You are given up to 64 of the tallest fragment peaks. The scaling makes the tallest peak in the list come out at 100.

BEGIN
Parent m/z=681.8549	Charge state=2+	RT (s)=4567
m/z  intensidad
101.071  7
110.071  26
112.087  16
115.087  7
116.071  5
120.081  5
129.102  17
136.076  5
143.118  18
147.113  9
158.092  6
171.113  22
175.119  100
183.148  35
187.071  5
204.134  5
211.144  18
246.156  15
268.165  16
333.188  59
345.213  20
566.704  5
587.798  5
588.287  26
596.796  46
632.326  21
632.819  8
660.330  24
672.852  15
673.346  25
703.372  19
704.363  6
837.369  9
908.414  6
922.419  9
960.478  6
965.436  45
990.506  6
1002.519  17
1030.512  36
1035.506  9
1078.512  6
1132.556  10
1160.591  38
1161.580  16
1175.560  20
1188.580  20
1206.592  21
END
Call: VAPLGAELQESAR with a sodium ion in place of a proton (+21.982 Da) (unlocalised) (90%)
Peak annotations: imm(Q) = 101.071 | imm(R-NH3) = 112.087 | a2 = 143.118 | y1-NH3 = 158.092 | b2 = 171.113 | y1 = 175.119 | int(PL-CO) = 183.148 | int(PL) = 211.144 | y2 = 246.156 | b3 = 268.165 | y3 = 333.188 | y11-H2O²⁺ = 587.798 | y11-NH3²⁺ = 588.287 | y11²⁺ = 596.796 | y12²⁺ = 632.326 | b7 = 660.330 | prec-H2O²⁺ = 672.852 | prec-NH3²⁺ = 673.346 | y6 = 703.372 | y7-NH3 = 837.369 | y8-NH3 = 908.414 | y9-NH3 = 965.436 | a10 = 1002.519 | b10 = 1030.512 | y10-NH3 = 1078.512 | a12 = 1160.591 | y11-NH3 = 1175.560 | b12 = 1188.580

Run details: Protein cleavage by trypsin. These spectra were measured on Q Exactive Plus.